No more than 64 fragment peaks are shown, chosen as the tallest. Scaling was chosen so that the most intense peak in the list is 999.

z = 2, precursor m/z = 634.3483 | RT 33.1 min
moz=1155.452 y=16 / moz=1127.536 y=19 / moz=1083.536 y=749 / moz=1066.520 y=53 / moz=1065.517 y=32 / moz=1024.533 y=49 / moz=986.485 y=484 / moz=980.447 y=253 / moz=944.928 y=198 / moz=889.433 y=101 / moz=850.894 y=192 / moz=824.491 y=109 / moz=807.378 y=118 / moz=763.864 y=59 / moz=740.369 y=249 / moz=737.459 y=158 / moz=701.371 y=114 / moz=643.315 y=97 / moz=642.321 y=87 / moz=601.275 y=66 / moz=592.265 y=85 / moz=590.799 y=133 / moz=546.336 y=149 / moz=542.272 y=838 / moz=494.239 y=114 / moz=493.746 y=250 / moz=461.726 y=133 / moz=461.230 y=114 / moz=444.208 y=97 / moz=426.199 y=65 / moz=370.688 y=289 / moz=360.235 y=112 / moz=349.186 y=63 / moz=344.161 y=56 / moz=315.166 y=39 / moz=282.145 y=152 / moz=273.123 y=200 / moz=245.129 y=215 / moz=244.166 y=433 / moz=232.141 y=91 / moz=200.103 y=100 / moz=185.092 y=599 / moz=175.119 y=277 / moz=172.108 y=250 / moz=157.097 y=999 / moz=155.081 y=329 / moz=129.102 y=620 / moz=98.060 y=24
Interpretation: ADKESPPISVPK
Certainty: 90%
Error: +0.1 ppm
Matched intensity: 16%
Organism: Mus musculus
Measured neutral mass: 1266.682 Da
Peak assignments:
moz=1155.452 y=16 ann=none / moz=1127.536 y=19 ann=none / moz=1083.536 y=749 ann=none / moz=1066.520 y=53 ann=none / moz=1065.517 y=32 ann=none / moz=1024.533 y=49 ann=b10+ / moz=986.485 y=484 ann=none / moz=980.447 y=253 ann=none / moz=944.928 y=198 ann=none / moz=889.433 y=101 ann=none / moz=850.894 y=192 ann=none / moz=824.491 y=109 ann=y8+ / moz=807.378 y=118 ann=none / moz=763.864 y=59 ann=none / moz=740.369 y=249 ann=none / moz=737.459 y=158 ann=y7+ / moz=701.371 y=114 ann=none / moz=643.315 y=97 ann=none / moz=642.321 y=87 ann=none / moz=601.275 y=66 ann=none / moz=592.265 y=85 ann=none / moz=590.799 y=133 ann=none / moz=546.336 y=149 ann=none / moz=542.272 y=838 ann=none / moz=494.239 y=114 ann=none / moz=493.746 y=250 ann=none / moz=461.726 y=133 ann=none / moz=461.230 y=114 ann=none / moz=444.208 y=97 ann=b4+ / moz=426.199 y=65 ann=b4-H2O+ / moz=370.688 y=289 ann=none / moz=360.235 y=112 ann=none / moz=349.186 y=63 ann=none / moz=344.161 y=56 ann=none / moz=315.166 y=39 ann=b3+ / moz=282.145 y=152 ann=none / moz=273.123 y=200 ann=none / moz=245.129 y=215 ann=none / moz=244.166 y=433 ann=y2+ / moz=232.141 y=91 ann=none / moz=200.103 y=100 ann=none / moz=185.092 y=599 ann=none / moz=175.119 y=277 ann=none / moz=172.108 y=250 ann=none / moz=157.097 y=999 ann=none / moz=155.081 y=329 ann=none / moz=129.102 y=620 ann=y1-H2O+ / moz=98.060 y=24 ann=none
Likely also present: SPPPGMGLNQNR/2 at m/z 634.31, with y1+ 175.12, b2+ 185.09, b3+ 282.15, y6+ 701.37, y8+ 889.43, y9+ 986.49, y10+ 1083.54

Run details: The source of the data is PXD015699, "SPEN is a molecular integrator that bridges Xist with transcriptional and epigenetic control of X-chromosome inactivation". The sample analysed here came from Mus musculus. Sample details: material: nuclear extract; extract: GFP-trap immunoprecipitate. Enzyme: trypsin. For these measurements the instrument was Q Exactive HF-X and fragmentation was done by HCD.